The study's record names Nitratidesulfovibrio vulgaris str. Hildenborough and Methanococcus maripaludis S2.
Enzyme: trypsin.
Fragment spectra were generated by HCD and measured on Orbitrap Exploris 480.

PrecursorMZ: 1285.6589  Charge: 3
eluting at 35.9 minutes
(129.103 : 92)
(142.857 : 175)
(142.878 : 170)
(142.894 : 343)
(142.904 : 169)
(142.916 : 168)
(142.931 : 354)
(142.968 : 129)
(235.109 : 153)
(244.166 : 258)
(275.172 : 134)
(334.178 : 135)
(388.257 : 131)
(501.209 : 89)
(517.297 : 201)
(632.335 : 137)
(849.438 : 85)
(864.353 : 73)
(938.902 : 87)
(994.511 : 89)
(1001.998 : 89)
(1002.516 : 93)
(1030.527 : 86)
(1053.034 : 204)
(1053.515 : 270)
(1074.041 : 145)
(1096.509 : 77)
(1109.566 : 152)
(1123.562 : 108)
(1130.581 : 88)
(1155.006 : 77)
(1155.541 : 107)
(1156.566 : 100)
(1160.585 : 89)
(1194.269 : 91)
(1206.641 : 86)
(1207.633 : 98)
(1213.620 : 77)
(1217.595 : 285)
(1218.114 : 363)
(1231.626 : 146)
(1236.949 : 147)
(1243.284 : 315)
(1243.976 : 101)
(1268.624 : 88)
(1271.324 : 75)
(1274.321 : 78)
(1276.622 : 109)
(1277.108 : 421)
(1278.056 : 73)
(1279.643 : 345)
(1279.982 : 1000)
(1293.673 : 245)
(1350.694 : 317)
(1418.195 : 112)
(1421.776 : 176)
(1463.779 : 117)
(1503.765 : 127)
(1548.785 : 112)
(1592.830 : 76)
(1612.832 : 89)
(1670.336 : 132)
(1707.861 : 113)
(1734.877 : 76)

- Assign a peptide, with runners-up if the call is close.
  * YAVITVSDSRFNEIISGHDITDKSGEFLKDELGAK, 99%

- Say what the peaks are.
  y3 at 275.172; y4 at 388.257; y5 at 517.297; y6 at 632.335; y11 at 1206.641; y12 at 1293.673; y13 at 1421.776; y19++ at 1030.527; y20++ at 1074.041; y21++ at 1130.581; y27++ at 1503.765; b2 at 235.109; b3 at 334.178; b8 at 849.438; b19++ at 1053.034; b20++ at 1109.566; b22++ at 1217.595; b26++ at 1418.195; y1-H2O at 129.103; parent-H2O+++ at 1279.643; parent-NH3+++ at 1279.982

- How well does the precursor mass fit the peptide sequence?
  Taking 1285.6531 as the calculated m/z, the error equals +4.5 ppm.

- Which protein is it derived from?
  Molybdenum cofactor biosynthesis protein (moaB, Q6LX67, Methanococcus maripaludis), residues 10 to 44.

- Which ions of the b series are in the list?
  b2, b3, b8, b19, b20, b22 and b26.

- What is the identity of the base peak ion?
  That's parent-NH3+++ at m/z 1279.982, in other words the whole peptide after loss of ammonia.